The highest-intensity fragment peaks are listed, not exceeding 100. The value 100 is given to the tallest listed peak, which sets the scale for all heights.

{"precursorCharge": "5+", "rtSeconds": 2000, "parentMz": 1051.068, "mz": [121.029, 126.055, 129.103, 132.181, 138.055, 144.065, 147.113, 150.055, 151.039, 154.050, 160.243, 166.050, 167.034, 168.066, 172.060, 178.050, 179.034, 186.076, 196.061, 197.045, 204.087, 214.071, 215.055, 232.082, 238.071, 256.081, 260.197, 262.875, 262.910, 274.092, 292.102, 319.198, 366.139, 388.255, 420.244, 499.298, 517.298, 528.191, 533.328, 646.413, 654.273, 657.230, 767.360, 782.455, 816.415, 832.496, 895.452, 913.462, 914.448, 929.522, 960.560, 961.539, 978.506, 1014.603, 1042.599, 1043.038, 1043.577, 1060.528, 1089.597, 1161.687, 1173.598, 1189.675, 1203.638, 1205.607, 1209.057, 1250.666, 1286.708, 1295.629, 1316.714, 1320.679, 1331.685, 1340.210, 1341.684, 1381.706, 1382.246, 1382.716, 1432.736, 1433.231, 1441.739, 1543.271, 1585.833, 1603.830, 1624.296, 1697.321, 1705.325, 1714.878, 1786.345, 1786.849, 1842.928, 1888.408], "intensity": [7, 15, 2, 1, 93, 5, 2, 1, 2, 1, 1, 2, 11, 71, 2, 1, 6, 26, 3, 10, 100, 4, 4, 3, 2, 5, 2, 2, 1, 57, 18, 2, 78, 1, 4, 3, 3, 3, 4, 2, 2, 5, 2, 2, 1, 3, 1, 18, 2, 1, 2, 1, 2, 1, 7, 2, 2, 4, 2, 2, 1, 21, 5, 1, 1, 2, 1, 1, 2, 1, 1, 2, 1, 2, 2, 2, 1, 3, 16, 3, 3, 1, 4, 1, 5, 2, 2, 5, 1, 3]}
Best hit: MVSHHN(HexNAc5Hex6NeuAc2)LTTGATLINEQWLLTTAK selected as M+2
ID confidence: probable
Competing matches: none close
PTMs: an N-glycan of composition HexNAc5Hex6NeuAc2 on N6
Monoisotopic mass: 5248.2897 Da
Precursor neutral mass: 5250.304 Da (M+2 peak)
Fragment annotation: 147.11: y1; 319.20: y3; 420.24: y4; 533.33: y5; 646.41: y6; 832.50: y7; 960.56: y8; 1089.60: y9; 1203.64: y10; 1316.71: y11; 129.10: y1-H2O; 138.06: oxonium HexNAc fragment; 144.07: oxonium HexNAc fragment; 168.07: oxonium HexNAc-2H2O; 186.08: oxonium HexNAc-H2O; 204.09: oxonium HexNAc; 274.09: oxonium NeuAc-H2O; 292.10: oxonium NeuAc; 366.14: oxonium HexHexNAc; 528.19: oxonium Hex2HexNAc; 657.23: oxonium HexHexNAcNeuAc; 1340.21: Y0(2+); 1441.74: Y1(2+); 1543.27: Y2(2+); 1624.30: Y3(2+); 1705.33: Y4(2+); 1786.35: Y5(2+); 1786.85: Y5(2+) isotope

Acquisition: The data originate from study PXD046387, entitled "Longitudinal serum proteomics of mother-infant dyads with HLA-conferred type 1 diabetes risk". The biological source of the sample is Homo sapiens. Serum diluted in 8 M urea, reduced (DTT), alkylated (IAA), trypsin digested, SepPak desalted; 500 ng on EASY-nLC 1200 with 40 cm C18 column, Q Exactive HF, data-dependent top-15 HCD. Experimental condition: material: serum; clinical group: HLA-conferred type 1 diabetes risk; time: time of delivery. The digest was prepared with trypsin. Mass spectrometer Q Exactive HF, fragmentation HCD.